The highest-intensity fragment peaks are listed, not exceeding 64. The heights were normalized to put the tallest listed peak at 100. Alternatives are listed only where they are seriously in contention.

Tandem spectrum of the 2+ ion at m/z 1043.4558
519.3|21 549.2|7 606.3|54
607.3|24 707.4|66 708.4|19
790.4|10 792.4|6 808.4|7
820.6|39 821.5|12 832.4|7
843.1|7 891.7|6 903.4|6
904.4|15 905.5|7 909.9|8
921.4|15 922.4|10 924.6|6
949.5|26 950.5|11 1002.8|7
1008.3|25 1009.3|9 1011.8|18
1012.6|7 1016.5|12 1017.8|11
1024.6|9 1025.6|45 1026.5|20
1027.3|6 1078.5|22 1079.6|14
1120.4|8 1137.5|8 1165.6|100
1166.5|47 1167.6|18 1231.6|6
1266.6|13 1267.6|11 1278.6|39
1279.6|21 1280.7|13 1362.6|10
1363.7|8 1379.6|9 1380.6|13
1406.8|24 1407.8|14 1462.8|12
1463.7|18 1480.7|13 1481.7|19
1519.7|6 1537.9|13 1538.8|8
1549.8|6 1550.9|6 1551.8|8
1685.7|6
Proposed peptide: ASENM[Oxidation]MQLSEELTSTENR, 95%
Elemental formula: C81H136N24O36S2; Mass error: -1.0 ppm; Share of listed intensity explained: 72%; Bonds covered: 11 of 17; Residues whose order the peaks leave open: A1-N4, T15-R18
Fragment assignments:
519.3|21 [y4] 549.2|7 [b5] 606.3|54 [y5]
607.3|24 [y5 13C] 707.4|66 [y6] 708.4|19 [y6 13C]
790.4|10 [b7-H2O] 792.4|6 [?] 808.4|7 [b7]
820.6|39 [y7] 821.5|12 [y7 13C] 832.4|7 [?]
843.1|7 [y14++] 891.7|6 [?] 903.4|6 [b8-H2O]
904.4|15 [b8-NH3] 905.5|7 [b8-NH3 13C] 909.9|8 [?]
921.4|15 [b8] 922.4|10 [b8 13C] 924.6|6 [?]
949.5|26 [y8] 950.5|11 [y8 13C] 1002.8|7 [?]
1008.3|25 [y17++ or b9] 1009.3|9 [?] 1011.8|18 [?]
1012.6|7 [?] 1016.5|12 [?] 1017.8|11 [?]
1024.6|9 [?] 1025.6|45 [?] 1026.5|20 [?]
1027.3|6 [?] 1078.5|22 [y9] 1079.6|14 [y9 13C]
1120.4|8 [b10-NH3] 1137.5|8 [b10] 1165.6|100 [y10]
1166.5|47 [y10 13C] 1167.6|18 [?] 1231.6|6 [?]
1266.6|13 [b11] 1267.6|11 [b11 13C] 1278.6|39 [y11]
1279.6|21 [y11 13C] 1280.7|13 [?] 1362.6|10 [b12-NH3]
1363.7|8 [b12-NH3 13C] 1379.6|9 [b12] 1380.6|13 [?]
1406.8|24 [y12] 1407.8|14 [y12 13C] 1462.8|12 [?]
1463.7|18 [b13-NH3] 1480.7|13 [b13] 1481.7|19 [?]
1519.7|6 [y13-H2O] 1537.9|13 [?] 1538.8|8 [?]
1549.8|6 [b14-H2O] 1550.9|6 [?] 1551.8|8 [?]
1685.7|6 [?]

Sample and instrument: Species listed for the study: Bathymodiolus thermophilus and Bathymodiolus azoricus. Conditions of this sample: material: gill tissue. The digestion used trypsin. Fragment m/z values are accurate only to about 0.5.